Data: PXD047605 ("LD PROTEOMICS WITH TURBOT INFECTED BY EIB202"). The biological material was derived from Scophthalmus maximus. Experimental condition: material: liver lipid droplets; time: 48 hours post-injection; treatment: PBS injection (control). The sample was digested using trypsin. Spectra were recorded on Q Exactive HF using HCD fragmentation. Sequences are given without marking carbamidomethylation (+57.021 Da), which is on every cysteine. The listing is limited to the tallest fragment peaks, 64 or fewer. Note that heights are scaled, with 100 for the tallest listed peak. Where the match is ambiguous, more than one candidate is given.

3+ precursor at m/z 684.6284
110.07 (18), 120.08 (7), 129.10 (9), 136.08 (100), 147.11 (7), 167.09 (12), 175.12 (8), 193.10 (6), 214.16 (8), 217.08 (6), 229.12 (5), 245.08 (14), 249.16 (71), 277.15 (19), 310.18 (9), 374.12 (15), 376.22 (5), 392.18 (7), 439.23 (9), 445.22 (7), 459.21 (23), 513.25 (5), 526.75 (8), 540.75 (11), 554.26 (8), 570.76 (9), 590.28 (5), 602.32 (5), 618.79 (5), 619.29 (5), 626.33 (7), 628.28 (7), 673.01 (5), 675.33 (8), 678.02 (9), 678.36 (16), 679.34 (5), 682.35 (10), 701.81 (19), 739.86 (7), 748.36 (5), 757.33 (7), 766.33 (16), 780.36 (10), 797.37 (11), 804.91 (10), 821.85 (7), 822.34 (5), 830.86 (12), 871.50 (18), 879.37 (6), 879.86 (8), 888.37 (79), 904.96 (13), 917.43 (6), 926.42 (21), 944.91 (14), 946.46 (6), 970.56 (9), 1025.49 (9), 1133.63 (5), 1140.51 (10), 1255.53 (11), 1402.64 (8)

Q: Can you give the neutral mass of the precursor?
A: Neutral mass = 3 × (m/z − 1.00728) = 2050.863 Da.

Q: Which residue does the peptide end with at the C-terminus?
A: Arginine, symbol R.

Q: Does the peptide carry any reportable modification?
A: Negative.

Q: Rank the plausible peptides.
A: YLDEEFDDVEDKDTYR (prob. 99%)

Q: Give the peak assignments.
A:
- imm. F, 120.08
- imm. Y, 136.08
- y(1)+, 175.12
- int. DT, 217.08
- int. LD, 229.12
- int. DE, 245.08
- a(2)+, 249.16
- b(2)+, 277.15
- int. DEE, 374.12
- b(3)+, 392.18
- y(3)+, 439.23
- y(8)++, 513.25
- y(4)+, 554.26
- y(9)++, 570.76
- y(10)++, 628.28
- y(5)+, 682.35
- y(11)++, 701.81
- y(12)-H2O++, 757.33
- y(12)++, 766.33
- y(6)-NH3+, 780.36
- y(6)+, 797.37
- y(13)-H2O++, 821.85
- y(13)-NH3++, 822.34
- y(13)++, 830.86
- y(14)-H2O++, 879.37
- y(14)-NH3++, 879.86
- y(14)++, 888.37
- y(7)+, 926.42
- y(15)++, 944.91
- y(8)+, 1025.49
- y(9)+, 1140.51
- y(10)+, 1255.53
- y(11)+, 1402.64